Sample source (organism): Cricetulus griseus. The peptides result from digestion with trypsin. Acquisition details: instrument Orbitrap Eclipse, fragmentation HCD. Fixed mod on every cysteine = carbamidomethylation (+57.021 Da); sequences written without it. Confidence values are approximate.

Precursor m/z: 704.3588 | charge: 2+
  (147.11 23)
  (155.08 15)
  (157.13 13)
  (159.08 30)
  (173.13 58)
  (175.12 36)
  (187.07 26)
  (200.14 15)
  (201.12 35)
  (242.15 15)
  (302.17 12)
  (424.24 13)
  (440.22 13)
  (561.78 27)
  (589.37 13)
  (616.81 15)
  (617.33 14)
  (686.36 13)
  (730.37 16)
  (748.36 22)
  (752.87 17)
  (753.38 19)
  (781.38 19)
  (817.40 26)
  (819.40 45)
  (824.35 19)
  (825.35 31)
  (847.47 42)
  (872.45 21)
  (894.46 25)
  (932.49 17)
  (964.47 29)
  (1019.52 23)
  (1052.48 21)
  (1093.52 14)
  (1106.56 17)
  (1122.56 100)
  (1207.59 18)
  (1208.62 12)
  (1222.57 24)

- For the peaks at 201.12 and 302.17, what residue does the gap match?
  The distance between the peaks is 101.05, which fits the residue mass of threonine (T), 101.05.

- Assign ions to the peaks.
  147.11 is y1 +K, 617.33 is y6, 748.36 is y7 +M, 819.40 is y8 +A, 932.49 is y9 +L, 1019.52 is y10 +S, 1106.56 is y11 +S, 1207.59 is y12 +T, 201.12 is b2 +SL, 302.17 is b3 +T, 200.14 is y2-18, 173.13 is a2

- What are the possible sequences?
  SLTSSLAMNGDLAK
Confidence in the match: 0.99
Competing matches: -